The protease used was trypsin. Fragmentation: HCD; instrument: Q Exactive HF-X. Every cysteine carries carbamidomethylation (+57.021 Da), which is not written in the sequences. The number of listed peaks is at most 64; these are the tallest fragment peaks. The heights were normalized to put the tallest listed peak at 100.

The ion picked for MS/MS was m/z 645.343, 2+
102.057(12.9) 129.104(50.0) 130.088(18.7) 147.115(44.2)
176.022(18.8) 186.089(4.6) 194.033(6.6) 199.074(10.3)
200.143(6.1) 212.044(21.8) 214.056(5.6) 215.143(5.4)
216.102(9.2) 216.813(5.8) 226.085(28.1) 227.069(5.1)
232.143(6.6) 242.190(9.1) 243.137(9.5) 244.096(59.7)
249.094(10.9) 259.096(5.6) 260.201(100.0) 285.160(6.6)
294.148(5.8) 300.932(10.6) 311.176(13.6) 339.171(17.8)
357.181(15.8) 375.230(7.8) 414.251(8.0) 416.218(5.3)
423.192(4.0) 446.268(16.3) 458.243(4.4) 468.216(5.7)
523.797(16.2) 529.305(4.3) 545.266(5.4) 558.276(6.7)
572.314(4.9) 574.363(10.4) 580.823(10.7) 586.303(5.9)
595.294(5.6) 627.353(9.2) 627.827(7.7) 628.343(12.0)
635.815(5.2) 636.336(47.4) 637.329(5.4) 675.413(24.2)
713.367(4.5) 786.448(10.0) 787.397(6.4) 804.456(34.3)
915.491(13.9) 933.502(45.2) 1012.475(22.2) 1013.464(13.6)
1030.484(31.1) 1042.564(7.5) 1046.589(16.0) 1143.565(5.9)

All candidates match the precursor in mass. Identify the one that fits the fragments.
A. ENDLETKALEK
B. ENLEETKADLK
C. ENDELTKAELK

B

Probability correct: 99%
What each peak is: 147.12 y1, 260.20 y2, 375.23 y3, 446.27 y4, 574.36 y5, 675.41 y6, 804.46 y7, 933.50 y8, 1046.59 y9, 523.80 y9²⁺, 580.82 y10²⁺, 244.10 b2, 357.18 b3, 1030.48 b9, 1143.57 b10, 129.10 y1-H2O, 130.09 y1-NH3, 242.19 y2-H2O, 786.45 y7-H2O, 915.49 y8-H2O, 226.09 b2-H2O, 227.07 b2-NH3, 339.17 b3-H2O, 468.22 b4-H2O, 1012.48 b9-H2O, 1013.46 b9-NH3, 102.06 a1, 216.10 a2, 636.34 prec-H2O²⁺, 200.14 int KA, 215.14 int LE-CO, 243.14 int LE, 259.10 int EE, 416.22 int TKAD